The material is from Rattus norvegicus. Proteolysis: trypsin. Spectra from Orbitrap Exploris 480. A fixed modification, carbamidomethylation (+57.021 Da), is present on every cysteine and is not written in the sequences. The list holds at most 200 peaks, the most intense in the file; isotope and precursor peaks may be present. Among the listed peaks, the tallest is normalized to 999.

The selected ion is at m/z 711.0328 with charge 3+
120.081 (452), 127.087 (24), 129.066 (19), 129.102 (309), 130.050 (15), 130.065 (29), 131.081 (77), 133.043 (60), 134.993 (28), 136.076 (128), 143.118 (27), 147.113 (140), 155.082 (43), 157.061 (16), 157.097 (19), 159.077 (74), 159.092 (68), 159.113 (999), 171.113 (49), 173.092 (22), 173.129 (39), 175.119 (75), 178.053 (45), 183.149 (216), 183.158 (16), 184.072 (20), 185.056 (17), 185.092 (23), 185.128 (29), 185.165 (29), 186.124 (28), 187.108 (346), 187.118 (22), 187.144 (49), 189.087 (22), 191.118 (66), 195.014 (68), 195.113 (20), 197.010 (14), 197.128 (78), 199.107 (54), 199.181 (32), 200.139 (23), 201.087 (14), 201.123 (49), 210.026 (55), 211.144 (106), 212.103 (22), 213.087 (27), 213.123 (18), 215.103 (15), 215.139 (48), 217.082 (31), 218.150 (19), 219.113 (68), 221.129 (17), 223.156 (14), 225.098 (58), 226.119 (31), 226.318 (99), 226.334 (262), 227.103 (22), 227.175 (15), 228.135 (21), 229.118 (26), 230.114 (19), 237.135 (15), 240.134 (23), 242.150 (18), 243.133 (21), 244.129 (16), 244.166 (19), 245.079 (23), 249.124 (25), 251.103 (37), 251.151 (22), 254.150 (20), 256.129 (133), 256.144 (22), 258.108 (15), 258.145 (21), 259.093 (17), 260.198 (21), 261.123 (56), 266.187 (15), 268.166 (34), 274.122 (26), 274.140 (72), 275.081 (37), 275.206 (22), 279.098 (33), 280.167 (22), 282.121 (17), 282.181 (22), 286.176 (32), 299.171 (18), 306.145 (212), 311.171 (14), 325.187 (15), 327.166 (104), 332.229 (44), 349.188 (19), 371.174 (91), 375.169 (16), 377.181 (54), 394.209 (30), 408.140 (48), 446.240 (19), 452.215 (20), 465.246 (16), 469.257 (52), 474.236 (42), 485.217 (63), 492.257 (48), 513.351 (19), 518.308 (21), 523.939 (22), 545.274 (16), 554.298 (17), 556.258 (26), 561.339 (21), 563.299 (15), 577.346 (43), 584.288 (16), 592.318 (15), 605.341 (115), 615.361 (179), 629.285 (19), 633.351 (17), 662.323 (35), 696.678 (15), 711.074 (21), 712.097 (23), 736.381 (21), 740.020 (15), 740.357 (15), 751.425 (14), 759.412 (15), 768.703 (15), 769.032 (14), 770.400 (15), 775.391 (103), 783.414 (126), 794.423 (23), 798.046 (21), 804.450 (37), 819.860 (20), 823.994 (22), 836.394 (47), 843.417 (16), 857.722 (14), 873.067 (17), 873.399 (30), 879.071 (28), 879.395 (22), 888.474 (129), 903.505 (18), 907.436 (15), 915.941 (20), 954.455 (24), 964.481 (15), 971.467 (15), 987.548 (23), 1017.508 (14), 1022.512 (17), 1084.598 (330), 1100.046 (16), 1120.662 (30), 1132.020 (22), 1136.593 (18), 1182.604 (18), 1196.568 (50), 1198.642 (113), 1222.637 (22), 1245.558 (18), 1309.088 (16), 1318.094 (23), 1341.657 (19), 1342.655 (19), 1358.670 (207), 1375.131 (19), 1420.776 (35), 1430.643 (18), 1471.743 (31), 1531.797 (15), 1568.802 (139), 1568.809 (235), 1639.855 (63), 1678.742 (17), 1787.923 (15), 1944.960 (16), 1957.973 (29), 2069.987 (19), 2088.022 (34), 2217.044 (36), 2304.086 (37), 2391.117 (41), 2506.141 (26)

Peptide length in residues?
Peptide length = 19 residues.

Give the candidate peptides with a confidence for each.
SVSAFAPICNPVLCPWGKK
Conf.: 99%

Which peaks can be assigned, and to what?
120.081: imm. F
129.102: y1-H2O
131.081: internal SA-CO
133.043: imm. C(cam)
147.113: y1
159.077: internal SA
159.092: imm. W
159.113: a2
183.149: internal PI-CO
186.124: internal GK
187.108: b2
191.118: internal AF-CO
197.128: internal PV
211.144: internal PI
212.103: internal NP
219.113: internal AF
240.134: internal VSA-H2O
256.129: b3-H2O
258.145: internal VSA
274.122: internal IC
274.140: b3
275.081: internal CN
275.206: y2
282.181: internal API
306.145: internal SAF
311.171: internal NPV
327.166: b4-H2O
332.229: y3
371.174: internal PIC
377.181: internal SAFA
469.257: internal PWGK
474.236: b5-H2O
485.217: internal PICN
518.308: y4
545.274: b6-H2O
615.361: y5
736.381: y12^2
775.391: y6
888.474: y7
964.481: y17-NH3^2
987.548: y8
1084.598: y9
1198.642: y10
1358.670: y11
1471.743: y12
1568.809: y13
1639.855: y14

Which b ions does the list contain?
b2 and b3.

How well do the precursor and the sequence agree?
Since the calculated m/z is 711.0324, the error works out to +0.5 ppm.

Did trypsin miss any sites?
1 missed: after K18.